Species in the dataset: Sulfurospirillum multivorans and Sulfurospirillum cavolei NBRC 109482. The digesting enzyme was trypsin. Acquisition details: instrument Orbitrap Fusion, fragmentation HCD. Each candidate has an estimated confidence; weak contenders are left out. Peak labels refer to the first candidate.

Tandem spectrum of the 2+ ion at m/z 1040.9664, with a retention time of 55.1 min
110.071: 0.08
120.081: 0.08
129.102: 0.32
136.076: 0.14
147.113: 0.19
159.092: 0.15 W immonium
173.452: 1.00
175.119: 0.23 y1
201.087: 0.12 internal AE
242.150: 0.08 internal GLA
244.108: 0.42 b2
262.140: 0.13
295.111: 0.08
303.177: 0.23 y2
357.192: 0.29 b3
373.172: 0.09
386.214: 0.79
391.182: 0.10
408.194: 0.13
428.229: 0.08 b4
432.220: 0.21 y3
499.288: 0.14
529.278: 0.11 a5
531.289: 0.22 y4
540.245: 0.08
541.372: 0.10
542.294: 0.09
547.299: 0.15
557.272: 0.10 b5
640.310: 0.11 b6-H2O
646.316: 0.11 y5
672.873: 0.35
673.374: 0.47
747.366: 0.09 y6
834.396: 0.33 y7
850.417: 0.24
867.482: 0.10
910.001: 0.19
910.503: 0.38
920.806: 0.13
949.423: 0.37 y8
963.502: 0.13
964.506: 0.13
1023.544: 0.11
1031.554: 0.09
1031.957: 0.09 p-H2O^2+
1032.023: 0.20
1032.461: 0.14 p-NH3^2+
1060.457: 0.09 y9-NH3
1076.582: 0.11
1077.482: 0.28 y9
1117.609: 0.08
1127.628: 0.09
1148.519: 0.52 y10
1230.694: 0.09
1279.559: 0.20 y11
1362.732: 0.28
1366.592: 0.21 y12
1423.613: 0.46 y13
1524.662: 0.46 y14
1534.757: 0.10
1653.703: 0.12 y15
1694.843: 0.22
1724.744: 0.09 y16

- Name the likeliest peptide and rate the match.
  1. WGLAETGSMAQDSTDVEQR (almost certain)